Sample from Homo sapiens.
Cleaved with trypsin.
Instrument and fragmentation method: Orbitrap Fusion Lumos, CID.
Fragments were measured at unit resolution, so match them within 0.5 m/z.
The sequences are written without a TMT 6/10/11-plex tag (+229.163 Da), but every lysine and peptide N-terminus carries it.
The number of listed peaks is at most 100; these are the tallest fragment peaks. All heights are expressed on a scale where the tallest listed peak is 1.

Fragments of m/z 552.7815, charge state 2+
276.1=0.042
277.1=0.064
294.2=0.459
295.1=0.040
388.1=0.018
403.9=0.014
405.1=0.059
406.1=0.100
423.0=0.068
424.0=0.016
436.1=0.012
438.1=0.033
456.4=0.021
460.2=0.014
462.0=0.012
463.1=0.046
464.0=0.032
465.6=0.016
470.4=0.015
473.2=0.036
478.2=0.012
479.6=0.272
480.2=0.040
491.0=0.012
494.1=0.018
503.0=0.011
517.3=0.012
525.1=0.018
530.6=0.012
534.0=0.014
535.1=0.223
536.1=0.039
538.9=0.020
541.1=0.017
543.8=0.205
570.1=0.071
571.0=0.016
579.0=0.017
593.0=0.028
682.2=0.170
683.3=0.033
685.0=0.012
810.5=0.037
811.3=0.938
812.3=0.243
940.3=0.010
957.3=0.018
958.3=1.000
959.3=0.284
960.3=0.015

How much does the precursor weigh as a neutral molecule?
1103.548 Da, where the mass equals 2 times (m/z − 1.00728).

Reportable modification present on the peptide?
No, there is none to report.

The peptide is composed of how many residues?
7 residues in total.

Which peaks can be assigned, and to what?
294.2 = y2, 405.1 = y3-H2O, 423.0 = y3, 424.0 = y3 iso1, 535.1 = b3, 536.1 = b3 iso1, 543.8 = parent-H2O^2, 570.1 = y4, 571.0 = y4 iso1, 682.2 = b4, 683.3 = b4 iso1, 811.3 = b5, 812.3 = b5 iso1, 958.3 = b6, 959.3 = b6 iso1

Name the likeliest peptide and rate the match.
TGFFEFQ (99%)

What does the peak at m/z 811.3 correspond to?
m/z 811.3 is assigned as b5, that is, the first 5 residues (TGFFE), charge 1+.